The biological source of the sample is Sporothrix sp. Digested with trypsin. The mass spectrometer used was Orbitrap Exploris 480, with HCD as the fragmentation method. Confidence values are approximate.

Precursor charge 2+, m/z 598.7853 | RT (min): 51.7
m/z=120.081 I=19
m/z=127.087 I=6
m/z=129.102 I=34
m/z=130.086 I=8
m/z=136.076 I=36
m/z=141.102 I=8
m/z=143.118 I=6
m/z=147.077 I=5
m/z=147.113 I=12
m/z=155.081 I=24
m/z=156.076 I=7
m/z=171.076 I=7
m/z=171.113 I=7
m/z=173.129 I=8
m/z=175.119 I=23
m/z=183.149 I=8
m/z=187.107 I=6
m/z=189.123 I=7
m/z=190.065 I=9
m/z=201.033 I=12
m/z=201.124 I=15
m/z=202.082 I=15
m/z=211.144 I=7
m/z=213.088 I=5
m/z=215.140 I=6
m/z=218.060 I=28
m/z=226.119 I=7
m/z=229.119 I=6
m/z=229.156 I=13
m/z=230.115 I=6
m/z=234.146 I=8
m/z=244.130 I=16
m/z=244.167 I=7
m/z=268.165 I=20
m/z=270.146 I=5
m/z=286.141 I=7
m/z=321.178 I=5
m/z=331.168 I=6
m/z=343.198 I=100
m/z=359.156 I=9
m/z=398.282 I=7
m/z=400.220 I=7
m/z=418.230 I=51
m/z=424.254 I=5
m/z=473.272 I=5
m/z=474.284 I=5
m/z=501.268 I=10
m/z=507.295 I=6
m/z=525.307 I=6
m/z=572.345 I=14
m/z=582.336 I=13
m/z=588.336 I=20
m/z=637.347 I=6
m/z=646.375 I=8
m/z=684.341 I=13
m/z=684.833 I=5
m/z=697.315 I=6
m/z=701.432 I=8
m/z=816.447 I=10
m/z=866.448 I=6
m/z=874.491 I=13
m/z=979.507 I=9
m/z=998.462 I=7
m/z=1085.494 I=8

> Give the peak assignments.
147.11 -> y1, 234.15 -> y2, 321.18 -> y3, 418.23 -> y4, 588.34 -> y6, 816.45 -> y8, 979.51 -> y9, 218.06 -> b2, 129.10 -> y1-H2O, 130.09 -> y1-NH3, 400.22 -> y4-H2O, 190.07 -> a2, 268.17 -> int GLP, 286.14 -> int DIG, 136.08 -> imm Y

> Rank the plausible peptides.
GC(cam)YDIGLPSSK
Match probability: 99%